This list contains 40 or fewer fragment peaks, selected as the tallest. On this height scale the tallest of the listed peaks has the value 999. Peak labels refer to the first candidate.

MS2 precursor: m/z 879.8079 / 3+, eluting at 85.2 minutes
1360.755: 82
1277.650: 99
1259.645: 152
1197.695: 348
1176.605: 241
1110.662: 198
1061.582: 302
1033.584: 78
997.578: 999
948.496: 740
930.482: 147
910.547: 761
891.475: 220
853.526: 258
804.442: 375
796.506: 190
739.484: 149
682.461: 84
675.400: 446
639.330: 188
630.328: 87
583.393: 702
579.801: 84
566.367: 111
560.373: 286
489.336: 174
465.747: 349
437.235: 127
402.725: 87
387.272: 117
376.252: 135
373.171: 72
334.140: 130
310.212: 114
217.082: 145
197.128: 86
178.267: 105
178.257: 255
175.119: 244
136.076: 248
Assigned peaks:
ion	m/z
y1 +R	175.12
y3 +LV	387.27
y5 +PV	583.39
y6 +V	682.46
y7 +G	739.48
y8 +G	796.51
y9 +G	853.53
y10 +G	910.55
y11 +S	997.58
y12 +L	1110.66
y13 +S	1197.70
y14 +Y	1360.76
b1 +(+304.21)-A	376.25
b2 +L	489.34
b3 +A	560.37
b4 +D	675.40
b5 +E	804.44
b6 +S	891.48
b7 +G	948.50
b8 +L	1061.58
b9 +D	1176.61
b10 +T	1277.65
y5-NH3	566.37
b7-H2O	930.48
b10-H2O	1259.65
a8	1033.58
internal VP	197.13
internal ES	217.08
internal PVL	310.21
internal SGLD	373.17
Y immonium	136.08
Peptide call: (+304.21)-ALADESGLDTYSLSGGGGVPVLVR - 99%
Formula: C109[13C]7H190N28[15N]2O39
Monoisotopic mass: 2636.3982 Da
Mass error: +1.4 ppm
Bond coverage: 21 of 23
Source protein: Alpha-N-acetylglucosaminidase (Naglu, O88325)
Organism: Mus musculus
Measured neutral mass: 2636.402 Da
Residues whose order the peaks leave open: P20-V21, L22-V23

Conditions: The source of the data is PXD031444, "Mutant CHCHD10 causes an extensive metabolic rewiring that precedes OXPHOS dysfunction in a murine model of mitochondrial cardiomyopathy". The analysed material came from Mus musculus. Recorded for this sample: material: heart. Protein digestion was performed with trypsin. Data were collected with HCD fragmentation on Orbitrap Fusion Lumos.